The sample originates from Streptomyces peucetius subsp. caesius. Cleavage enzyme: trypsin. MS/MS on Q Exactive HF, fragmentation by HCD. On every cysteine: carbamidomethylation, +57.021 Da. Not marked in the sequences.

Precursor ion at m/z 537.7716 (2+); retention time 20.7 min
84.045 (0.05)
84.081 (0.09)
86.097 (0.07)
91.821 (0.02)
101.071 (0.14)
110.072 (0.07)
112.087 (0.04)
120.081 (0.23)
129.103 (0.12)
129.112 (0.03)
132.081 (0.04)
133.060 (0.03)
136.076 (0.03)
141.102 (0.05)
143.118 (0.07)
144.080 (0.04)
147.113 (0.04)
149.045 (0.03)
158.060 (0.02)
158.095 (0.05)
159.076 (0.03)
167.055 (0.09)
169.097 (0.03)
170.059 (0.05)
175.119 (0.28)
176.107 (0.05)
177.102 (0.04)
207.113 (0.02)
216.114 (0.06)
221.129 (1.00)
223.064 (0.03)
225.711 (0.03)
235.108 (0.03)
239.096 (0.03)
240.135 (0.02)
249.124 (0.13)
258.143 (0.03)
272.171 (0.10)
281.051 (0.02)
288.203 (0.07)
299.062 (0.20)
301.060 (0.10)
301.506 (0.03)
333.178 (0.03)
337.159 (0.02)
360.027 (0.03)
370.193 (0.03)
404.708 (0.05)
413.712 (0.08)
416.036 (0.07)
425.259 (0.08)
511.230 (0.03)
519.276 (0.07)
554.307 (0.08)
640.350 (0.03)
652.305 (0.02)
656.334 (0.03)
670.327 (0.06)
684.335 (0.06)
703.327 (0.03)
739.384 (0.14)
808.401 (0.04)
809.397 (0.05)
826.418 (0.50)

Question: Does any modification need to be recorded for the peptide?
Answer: No, nothing to report.

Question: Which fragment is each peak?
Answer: 84.05 (imm(E-H2O)) | 86.10 (imm(L/I)) | 101.07 (imm(Q)) | 110.07 (imm(H)) | 112.09 (imm(R-NH3)) | 120.08 (imm(F)) | 129.11 (imm(R)) | 158.10 (y_1-NH3) | 175.12 (y_1) | 207.11 (int FS-CO) | 221.13 (a_2) | 235.11 (int FS) | 249.12 (b_2) | 288.20 (y_2) | 370.19 (y_6^2) | 404.71 (y_7-H2O^2) | 413.71 (y_7^2) | 425.26 (y_3) | 554.31 (y_4) | 739.38 (y_6) | 808.40 (y_7-H2O) | 809.40 (y_7-NH3) | 826.42 (y_7)

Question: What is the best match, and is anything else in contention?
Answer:
1. TFSGQEHIR [confident]

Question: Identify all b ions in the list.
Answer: b2.

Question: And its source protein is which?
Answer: NAD(P)/FAD-dependent oxidoreductase (OGH68_14700, A0ABY6I6H6), residues 78 to 86.

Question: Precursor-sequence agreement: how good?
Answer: Since the calculated m/z is 537.7700, the error works out to +3.0 ppm.